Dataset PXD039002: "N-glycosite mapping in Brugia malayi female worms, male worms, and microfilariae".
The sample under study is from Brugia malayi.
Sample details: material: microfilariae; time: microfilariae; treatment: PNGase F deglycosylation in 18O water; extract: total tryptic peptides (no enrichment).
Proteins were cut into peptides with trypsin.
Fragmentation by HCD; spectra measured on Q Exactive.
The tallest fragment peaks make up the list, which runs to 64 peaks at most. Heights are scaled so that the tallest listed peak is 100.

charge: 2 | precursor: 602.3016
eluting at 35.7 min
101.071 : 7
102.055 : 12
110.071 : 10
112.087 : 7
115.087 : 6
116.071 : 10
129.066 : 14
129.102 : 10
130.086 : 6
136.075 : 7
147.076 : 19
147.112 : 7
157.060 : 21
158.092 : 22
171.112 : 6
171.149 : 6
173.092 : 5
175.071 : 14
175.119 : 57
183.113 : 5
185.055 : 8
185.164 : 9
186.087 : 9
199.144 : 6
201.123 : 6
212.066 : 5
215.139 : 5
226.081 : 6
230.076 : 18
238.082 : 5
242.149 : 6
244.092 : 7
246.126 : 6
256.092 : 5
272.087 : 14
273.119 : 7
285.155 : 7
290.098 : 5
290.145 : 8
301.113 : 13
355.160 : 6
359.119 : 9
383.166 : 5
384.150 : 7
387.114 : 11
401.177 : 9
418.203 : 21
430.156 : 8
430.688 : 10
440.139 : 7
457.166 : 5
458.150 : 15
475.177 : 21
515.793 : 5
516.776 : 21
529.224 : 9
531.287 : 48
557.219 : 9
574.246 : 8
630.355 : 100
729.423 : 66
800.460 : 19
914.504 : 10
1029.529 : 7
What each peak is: 175.119: y1 +R, 290.145: y2 +D, 418.203: y3 +Q, 531.287: y4 +I, 630.355: y5 +V, 729.423: y6 +V, 800.460: y7 +A, 914.504: y8 +N, 1029.529: y9 +D, 175.071: b2 +SS, 290.098: b3 +D, 475.177: b5 +NA, 574.246: b6 +V, 158.092: y1-NH3, 273.119: y2-NH3, 401.177: y3-NH3, 157.060: b2-H2O, 272.087: b3-H2O, 387.114: b4-NH3, 457.166: b5-H2O, 458.150: b5-NH3, 557.219: b6-NH3, 147.076: a2, 171.112: int AV, 171.149: int VV-CO, 186.087: int NA, 199.144: int VV, 230.076: int DN, 242.149: int IQ, 244.092: int QD, 285.155: int NAV, 301.113: int DNA, 101.071: immonium Q, 112.087: immonium R-NH3
Suggested sequence: SSDNAVVIQDR
Assignment confidence: firm
Runners-up: none
Modified residues: none
Elemental formula: C48H82N16O20
Calculated monoisotopic mass: 1202.5891 Da
Precursor error: -0.4 ppm
Backbone bonds with an ion: 9 of 10
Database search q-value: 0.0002
Protein: Adenosine 5'-monophosphoramidase HINT3 (bma-hint-3, A0A0I9N5X2)
Residues: 24-34
Order taken from the database: none